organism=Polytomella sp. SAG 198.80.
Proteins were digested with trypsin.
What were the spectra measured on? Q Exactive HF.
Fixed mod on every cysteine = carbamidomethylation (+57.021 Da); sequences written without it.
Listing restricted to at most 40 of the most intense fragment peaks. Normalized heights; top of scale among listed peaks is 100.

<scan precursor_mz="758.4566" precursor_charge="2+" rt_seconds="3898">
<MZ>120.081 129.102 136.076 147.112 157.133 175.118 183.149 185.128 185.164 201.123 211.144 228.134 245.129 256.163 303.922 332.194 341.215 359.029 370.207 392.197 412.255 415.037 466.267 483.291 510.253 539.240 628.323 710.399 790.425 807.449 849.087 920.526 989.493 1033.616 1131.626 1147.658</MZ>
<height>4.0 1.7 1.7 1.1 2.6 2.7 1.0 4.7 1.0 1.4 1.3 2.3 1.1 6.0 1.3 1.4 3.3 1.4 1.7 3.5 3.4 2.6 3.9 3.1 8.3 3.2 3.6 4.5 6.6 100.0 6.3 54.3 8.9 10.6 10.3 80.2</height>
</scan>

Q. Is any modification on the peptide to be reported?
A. No, none.

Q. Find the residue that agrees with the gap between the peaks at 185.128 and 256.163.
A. They sit 71.035 apart, and that matches alanine (A) (residue mass 71.037).

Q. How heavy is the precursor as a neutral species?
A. M = (m/z − 1.00728) × 2 = 1514.899 Da.

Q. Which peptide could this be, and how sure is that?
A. ALAINLLPFFLQR 99%

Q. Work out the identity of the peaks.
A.
- 120.08: Imm-F
- 157.13: a2
- 175.12: y1
- 183.15: internal LP-CO
- 185.13: b2
- 211.14: internal LP
- 228.13: internal IN
- 245.13: internal PF
- 256.16: b3
- 341.22: internal INL
- 392.20: internal PFF
- 412.26: internal LAIN
- 466.27: b5-NH3
- 483.29: b5
- 710.40: y5
- 790.43: y6-NH3
- 807.45: y6
- 920.53: y7
- 1033.62: y8
- 1147.66: y9

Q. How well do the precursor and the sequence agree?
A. Theoretical m/z 758.4559; mass error +0.9 ppm.

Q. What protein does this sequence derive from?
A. Uncharacterized protein (PPAR00522_LOCUS22523, A0A7S0VR19, Polytomella parva), residues 1072 to 1084.